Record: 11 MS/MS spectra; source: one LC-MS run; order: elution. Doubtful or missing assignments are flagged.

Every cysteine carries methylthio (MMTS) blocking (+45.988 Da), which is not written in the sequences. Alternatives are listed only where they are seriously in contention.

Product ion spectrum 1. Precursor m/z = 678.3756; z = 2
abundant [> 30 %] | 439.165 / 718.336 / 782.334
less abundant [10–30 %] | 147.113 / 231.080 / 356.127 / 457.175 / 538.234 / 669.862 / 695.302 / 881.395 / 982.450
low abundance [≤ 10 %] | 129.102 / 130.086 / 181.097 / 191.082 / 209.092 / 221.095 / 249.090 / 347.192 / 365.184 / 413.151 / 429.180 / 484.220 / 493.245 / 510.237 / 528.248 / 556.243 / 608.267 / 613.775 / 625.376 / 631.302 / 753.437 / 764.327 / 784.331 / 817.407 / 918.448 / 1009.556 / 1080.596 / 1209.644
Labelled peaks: y1+ 147.113, prec-NH3++ 669.862, b11+ 1209.644, y1-H2O+ 129.102, b9+ 1009.556, b6+ 753.437, b10+ 1080.596, y3+ 347.192, y1-NH3+ 130.086, b5+ 625.376
Top hit: RLQQVQAGQAEK
Probability: 90%
Calculated monoisotopic mass: 1354.7317 Da
Error: +3.6 ppm
Explained intensity: 14%
Apparently also in the isolation window: EPM[Oxidation]TVSSDQM[Oxidation]AK (2+), giving y3+ 365.184, y4+ 493.245, y5+ 608.267, y6+ 695.302, y7+ 782.334, y9+ 982.450

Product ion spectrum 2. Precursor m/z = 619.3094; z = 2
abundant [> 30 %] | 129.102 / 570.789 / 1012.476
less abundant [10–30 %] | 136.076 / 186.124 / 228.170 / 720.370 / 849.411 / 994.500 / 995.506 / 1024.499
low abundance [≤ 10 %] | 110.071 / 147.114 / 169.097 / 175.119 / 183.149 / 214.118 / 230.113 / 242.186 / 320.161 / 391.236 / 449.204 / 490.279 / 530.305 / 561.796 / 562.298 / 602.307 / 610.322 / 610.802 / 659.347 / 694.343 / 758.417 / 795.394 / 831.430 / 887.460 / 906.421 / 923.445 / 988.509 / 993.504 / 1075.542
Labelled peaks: y1-H2O+ 129.102, a2+ 186.124, y9+ 1024.499, y7+ 795.394, b2+ 214.118, prec-NH3++ 610.802, y8+ 923.445, y1+ 147.114, y6+ 694.343, y2-H2O+ 242.186, y8-NH3+ 906.421
Top hit: NVTQTSMDTLK
Probability: 99%
Calculated monoisotopic mass: 1236.6020 Da
Error: +1.8 ppm
Explained intensity: 37%

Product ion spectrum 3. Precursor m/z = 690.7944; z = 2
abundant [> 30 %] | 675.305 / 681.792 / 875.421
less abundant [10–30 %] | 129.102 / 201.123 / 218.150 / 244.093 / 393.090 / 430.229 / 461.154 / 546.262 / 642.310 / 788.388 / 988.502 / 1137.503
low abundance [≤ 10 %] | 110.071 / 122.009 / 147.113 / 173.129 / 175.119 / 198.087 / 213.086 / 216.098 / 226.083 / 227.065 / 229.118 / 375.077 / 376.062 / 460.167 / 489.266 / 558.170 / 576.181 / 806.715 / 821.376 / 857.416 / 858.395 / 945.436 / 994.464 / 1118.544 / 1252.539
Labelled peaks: y7+ 875.421, prec-H2O++ 681.792, y5+ 675.305, y6+ 788.388, b2+ 244.093, y9+ 1137.503, b3+ 393.090, y4+ 546.262, y8+ 988.502, int IS 201.123, y1+ 175.119, y10+ 1252.539, b2-H2O+ 226.083, b3-NH3+ 376.062, b3-H2O+ 375.077, b5-NH3+ 576.181, b2-NH3+ 227.065, y7-H2O+ 857.416, a2+ 216.098, y7-NH3+ 858.395, int IS-CO 173.129
Top hit: QDCISLEDQQR
Probability: 90%
Calculated monoisotopic mass: 1379.5809 Da
Error: -4.9 ppm
Explained intensity: 70%

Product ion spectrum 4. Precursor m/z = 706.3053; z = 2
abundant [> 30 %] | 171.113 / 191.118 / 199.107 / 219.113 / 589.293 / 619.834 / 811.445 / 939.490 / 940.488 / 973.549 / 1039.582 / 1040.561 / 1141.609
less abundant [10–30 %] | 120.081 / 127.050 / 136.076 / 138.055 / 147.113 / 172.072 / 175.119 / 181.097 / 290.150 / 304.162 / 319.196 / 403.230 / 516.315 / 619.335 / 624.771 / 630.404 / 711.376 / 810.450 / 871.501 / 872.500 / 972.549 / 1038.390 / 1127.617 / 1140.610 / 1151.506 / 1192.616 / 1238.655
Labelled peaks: y5+ 589.293, y2+ 304.162, y11++ 624.771, y1+ 175.119, Imm-Y 136.076, y9+ 1038.390
Top hit: YPLNCADPTSER
Probability: 90%
Calculated monoisotopic mass: 1410.5908 Da
Error: +3.7 ppm
Explained intensity: 12%

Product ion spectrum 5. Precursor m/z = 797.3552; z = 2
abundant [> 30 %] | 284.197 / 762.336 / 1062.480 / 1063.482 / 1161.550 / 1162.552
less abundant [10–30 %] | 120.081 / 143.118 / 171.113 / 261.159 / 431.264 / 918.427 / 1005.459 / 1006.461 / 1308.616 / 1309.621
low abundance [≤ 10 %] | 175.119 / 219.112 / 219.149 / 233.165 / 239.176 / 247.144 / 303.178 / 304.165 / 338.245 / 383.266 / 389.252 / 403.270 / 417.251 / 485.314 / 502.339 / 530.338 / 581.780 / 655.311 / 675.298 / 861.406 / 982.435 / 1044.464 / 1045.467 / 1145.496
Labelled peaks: Imm-F 120.081, y10+ 1145.496, y9+ 982.435, b2+ 219.112
Top hit: FATEYCNTIEGTAK
Probability: 60%
Lower-ranked matches: anything else, probability 40%

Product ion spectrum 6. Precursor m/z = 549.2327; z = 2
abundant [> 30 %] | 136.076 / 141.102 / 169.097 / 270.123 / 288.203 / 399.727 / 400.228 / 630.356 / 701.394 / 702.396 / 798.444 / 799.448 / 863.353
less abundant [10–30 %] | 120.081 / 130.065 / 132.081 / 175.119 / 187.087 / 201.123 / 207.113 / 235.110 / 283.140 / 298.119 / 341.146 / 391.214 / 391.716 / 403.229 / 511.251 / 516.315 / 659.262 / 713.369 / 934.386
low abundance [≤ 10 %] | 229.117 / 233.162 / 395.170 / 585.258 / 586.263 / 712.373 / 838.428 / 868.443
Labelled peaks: Imm-Y 136.076, y7+ 863.353, a2+ 207.113, y1+ 175.119, Imm-F 120.081, y5+ 659.262, y8+ 934.386, b2+ 235.110
Top hit: YAGFSTCFR
Probability: 99%
Calculated monoisotopic mass: 1096.4470 Da
Error: +3.5 ppm
Explained intensity: 18%

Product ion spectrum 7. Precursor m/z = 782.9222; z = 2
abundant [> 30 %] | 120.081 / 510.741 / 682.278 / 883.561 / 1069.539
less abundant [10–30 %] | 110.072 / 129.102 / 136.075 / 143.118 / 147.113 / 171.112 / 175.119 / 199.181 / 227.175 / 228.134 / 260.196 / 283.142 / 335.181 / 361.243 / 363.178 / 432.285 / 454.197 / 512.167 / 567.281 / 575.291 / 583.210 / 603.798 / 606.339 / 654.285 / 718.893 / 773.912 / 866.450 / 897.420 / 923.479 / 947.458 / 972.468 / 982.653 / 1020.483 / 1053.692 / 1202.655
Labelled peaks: b7+ 682.278, y8+ 883.561, b10++ 510.741, y11+ 1202.655, y1+ 147.113, Imm-H 110.072, y1-H2O+ 129.102, y4+ 432.285, b10+ 1020.483, b6+ 583.210, b4+ 363.178, b5+ 512.167, y3+ 361.243, b9++ 454.197, a4+ 335.181, int AV-CO 143.118, y13++ 718.893, int LI-CO 199.181, b11++ 567.281, prec-H2O++ 773.912, int AV 171.112, y2+ 260.196, a7+ 654.285, int LI 227.175
Top hit: AGPHCAVPQLIATLK
Probability: 99%
Calculated monoisotopic mass: 1563.8265 Da
Error: +2.1 ppm
Explained intensity: 59%

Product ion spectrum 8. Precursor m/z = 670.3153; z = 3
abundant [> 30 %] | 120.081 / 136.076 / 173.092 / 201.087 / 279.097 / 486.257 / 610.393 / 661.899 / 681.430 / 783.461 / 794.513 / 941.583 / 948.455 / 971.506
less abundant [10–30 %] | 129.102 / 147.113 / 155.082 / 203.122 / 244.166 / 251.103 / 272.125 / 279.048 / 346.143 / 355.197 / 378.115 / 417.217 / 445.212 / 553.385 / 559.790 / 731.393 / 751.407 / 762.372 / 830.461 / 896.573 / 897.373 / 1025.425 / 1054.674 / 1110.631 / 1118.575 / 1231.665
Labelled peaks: y8+ 971.506, b2+ 201.087, Imm-F 120.081, y8++ 486.257, Imm-Y 136.076, a2+ 173.092, y9+ 1118.575, y9++ 559.790, int CEV 378.115, y10+ 1231.665, b3+ 272.125
Top hit: AEAECEVLFPGYTHLQR
Probability: 90%
Calculated monoisotopic mass: 2007.9183 Da
Error: +2.9 ppm
Explained intensity: 40%

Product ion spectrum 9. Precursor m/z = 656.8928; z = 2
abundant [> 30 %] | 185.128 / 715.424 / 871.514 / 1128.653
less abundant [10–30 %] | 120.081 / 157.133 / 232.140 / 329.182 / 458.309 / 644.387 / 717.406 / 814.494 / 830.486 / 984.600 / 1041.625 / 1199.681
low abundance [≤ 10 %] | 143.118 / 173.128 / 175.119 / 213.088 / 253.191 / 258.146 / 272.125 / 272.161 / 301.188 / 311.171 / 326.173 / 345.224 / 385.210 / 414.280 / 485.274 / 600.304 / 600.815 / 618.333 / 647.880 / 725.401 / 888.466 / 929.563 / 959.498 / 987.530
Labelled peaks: y8+ 871.514, y6+ 715.424, y11+ 1128.653, b2+ 185.128, y5+ 644.387, a2+ 157.133, y7+ 814.494, y10+ 1041.625, y12+ 1199.681, b4+ 329.182, y2+ 232.140, y4+ 458.309, y9+ 984.600, y3+ 345.224, int SGL 258.146, a4+ 301.188, prec-H2O++ 647.880, b3+ 272.161, b4-H2O+ 311.171, y1+ 175.119
Top hit: IASGLGVAWIIGR
Probability: 99%
Calculated monoisotopic mass: 1311.7663 Da
Error: +3.6 ppm
Explained intensity: 74%

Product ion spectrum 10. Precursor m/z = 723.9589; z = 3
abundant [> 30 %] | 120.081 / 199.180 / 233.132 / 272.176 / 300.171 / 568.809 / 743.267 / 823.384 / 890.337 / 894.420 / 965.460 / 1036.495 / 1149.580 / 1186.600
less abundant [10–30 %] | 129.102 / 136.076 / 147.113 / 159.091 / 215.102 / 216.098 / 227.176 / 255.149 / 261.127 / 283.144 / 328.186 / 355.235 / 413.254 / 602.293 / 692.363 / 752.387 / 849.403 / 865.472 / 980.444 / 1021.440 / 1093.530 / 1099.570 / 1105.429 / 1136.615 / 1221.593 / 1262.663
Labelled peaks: Imm-F 120.081, y8+ 890.337, y7+ 743.267, y1+ 147.113, y10+ 1105.429, y1-H2O+ 129.102
Top hit: SGEEDFESLASQFSDCSSAK
Probability: 60%
Lower-ranked matches: anything else, probability 40%
Apparently also in the isolation window: WLLAAAGVEFDEK (2+), giving b2+ 300.171, b3+ 413.254, y7+ 823.384, y8+ 894.420, y9+ 965.460, y10+ 1036.495, y11+ 1149.580, y12+ 1262.663

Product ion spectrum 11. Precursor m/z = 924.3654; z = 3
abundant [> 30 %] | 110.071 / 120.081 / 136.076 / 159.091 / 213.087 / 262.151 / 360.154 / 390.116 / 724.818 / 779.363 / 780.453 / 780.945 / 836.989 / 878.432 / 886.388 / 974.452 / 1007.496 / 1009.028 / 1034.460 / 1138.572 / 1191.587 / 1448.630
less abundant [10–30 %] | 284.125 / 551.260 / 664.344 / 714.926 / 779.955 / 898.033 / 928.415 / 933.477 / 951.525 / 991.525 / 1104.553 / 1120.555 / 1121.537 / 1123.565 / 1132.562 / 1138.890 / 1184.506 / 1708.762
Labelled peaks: y12+ 1448.630, Imm-Y 136.076, Imm-F 120.081, b3-H2O+ 390.116, y8+ 974.452, y17++ 1034.460, Imm-H 110.071, y12++ 724.818, y9+ 1121.537, y15++ 928.415, y14+ 1708.762
Top hit: EMM[Oxidation]CFPDFPYPDDFPNFMHNSK
Probability: 75%
Lower-ranked matches: EM[Oxidation]MCFPDFPYPDDFPNFMHNSK, probability 15%
The doubt is over which residue is modified.

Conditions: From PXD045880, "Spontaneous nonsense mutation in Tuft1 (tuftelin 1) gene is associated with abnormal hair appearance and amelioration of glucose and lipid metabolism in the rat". Organism(s): Rattus norvegicus. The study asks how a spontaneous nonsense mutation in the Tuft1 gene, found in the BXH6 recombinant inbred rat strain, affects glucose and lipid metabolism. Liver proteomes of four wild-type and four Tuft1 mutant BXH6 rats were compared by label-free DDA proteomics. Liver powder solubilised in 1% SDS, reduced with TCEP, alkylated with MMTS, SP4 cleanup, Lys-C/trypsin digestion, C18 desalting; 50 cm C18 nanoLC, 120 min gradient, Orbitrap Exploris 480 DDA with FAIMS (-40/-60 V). The sample: strain: BXH6 recombinant inbred; material: liver; genotype: wild type. Digest: trypsin. The measurements used Orbitrap Exploris 480 as the mass spectrometer and HCD for fragmentation.